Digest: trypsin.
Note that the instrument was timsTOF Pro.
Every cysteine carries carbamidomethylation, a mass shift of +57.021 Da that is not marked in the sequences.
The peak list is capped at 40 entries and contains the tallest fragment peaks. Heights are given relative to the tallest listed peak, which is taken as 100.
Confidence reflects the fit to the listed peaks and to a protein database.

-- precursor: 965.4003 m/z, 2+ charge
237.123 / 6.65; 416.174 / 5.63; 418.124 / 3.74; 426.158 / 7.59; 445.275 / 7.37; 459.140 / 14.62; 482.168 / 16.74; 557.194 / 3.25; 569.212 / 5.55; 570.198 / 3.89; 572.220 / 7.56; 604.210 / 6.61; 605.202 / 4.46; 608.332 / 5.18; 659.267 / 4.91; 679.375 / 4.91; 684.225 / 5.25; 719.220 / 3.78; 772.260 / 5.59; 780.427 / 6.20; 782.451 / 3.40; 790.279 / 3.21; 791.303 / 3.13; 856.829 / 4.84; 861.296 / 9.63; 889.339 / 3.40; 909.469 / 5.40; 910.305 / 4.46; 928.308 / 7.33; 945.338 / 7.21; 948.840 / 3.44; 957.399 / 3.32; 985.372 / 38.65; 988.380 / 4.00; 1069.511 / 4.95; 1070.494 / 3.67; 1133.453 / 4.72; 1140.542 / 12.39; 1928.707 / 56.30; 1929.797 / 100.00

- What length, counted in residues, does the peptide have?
  Its length is 18 residues.

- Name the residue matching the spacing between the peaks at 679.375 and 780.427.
  Gap: 101.052 | Match: threonine (T) | Residue mass: 101.048

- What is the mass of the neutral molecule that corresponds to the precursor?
  Result 1928.786 Da; calc: (m/z − 1.00728) × 2.

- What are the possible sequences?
  * Q(+0.98)GDAACDAACETAYNALK: strong

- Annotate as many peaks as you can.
  426.158 -> b5-H2O, 445.275 -> y4, 604.210 -> b6, 608.332 -> y5, 679.375 -> y6, 719.220 -> b7, 772.260 -> b8-H2O, 780.427 -> y7, 790.279 -> b8, 861.296 -> b9, 909.469 -> y8, 1069.511 -> y9, 1140.542 -> y10, 1929.797 -> precursor

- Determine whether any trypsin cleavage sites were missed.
  None were missed.

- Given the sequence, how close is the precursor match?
  Calculation gives m/z 965.4013, hence an error of -1.0 ppm.

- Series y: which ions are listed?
  y4, y5, y6, y7, y8, y9 and y10.

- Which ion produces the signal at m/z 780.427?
  The identity of the m/z 780.427 peak is y7: the last 7 residues (TAYNALK), charge 1+.